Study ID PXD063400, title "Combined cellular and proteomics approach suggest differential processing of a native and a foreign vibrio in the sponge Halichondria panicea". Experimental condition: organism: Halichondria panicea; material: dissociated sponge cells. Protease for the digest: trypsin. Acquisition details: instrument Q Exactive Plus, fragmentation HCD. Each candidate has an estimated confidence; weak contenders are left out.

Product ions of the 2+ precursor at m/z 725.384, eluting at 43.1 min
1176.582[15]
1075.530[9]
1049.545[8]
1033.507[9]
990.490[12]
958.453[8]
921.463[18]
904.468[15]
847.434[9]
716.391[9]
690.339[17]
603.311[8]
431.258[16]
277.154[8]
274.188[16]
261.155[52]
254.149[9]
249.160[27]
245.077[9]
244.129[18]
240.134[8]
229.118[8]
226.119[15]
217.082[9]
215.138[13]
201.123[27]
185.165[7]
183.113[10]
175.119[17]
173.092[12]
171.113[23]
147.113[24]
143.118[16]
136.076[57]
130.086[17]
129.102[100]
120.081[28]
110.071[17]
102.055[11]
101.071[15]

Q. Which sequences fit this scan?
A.
- VATEKDFLDAVNK: secure

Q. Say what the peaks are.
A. 147.113 is y1; 261.155 is y2; 431.258 is y4; 921.463 is y8; 1049.545 is y9; 171.113 is b2; 904.468 is b8; 129.102 is y1-H2O; 130.086 is y1-NH3; 244.129 is y2-NH3; 254.149 is b3-H2O; 143.118 is a2; 716.391 is precursor-H2O²⁺; 102.055 is imm E; 120.081 is imm F

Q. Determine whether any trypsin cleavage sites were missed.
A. The peptide has 1, after K5.

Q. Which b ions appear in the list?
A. b2 and b8.

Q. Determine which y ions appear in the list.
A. y1, y2, y4, y8 and y9.

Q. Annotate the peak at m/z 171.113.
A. m/z 171.113, ion b2, the first 2 residues (VA), charge 1+.